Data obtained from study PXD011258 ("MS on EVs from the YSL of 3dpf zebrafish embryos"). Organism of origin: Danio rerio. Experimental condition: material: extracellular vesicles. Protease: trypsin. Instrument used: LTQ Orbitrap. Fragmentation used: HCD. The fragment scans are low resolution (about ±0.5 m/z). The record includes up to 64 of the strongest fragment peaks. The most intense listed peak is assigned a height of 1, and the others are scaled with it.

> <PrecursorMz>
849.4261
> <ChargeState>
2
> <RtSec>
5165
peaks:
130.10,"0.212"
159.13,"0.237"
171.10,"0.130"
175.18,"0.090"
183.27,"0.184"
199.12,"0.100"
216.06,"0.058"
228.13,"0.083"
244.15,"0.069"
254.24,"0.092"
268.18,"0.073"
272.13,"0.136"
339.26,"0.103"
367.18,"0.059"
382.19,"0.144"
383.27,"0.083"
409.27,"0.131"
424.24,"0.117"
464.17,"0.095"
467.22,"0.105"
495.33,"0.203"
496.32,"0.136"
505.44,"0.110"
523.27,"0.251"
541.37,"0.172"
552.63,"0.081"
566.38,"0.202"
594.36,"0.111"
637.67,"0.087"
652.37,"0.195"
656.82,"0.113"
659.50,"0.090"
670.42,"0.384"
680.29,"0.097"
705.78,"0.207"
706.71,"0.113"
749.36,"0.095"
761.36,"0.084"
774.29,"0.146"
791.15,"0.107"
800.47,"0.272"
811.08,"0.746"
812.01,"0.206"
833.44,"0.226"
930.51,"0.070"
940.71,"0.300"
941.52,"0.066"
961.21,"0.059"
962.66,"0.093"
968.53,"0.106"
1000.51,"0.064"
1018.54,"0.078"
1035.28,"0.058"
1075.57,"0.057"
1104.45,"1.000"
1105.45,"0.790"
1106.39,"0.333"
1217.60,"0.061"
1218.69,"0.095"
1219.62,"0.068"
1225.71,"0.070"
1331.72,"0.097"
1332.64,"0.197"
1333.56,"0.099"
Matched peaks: 175.18 y1, 1104.45 y9, 1331.72 y11, 254.24 b3, 367.18 b4, 594.36 b6, 1018.54 b10-NH3, 339.26 a4, 566.38 a6, 464.17 y3 or b5-NH3, 1105.45 y9 M+1
ID: VPGLNIPLC(cam)AAQC(cam)ER
Conf.: very strong
Not ruled out: -
Modified residues: carbamidomethylation on C9 and carbamidomethylation on C13
Calculated monoisotopic mass: 1696.8389 Da
Intensity explained: 26%
Cleavages seen: 4 of 14
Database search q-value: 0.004
Protein match: Carnitine O-palmitoyltransferase 1, liver isoform (LOC100333227, A0AC58ISI1)
Location: 296-310
Precursor neutral mass: 1696.838 Da
Order taken from the database: V1-G3, N5-I6, P7-E14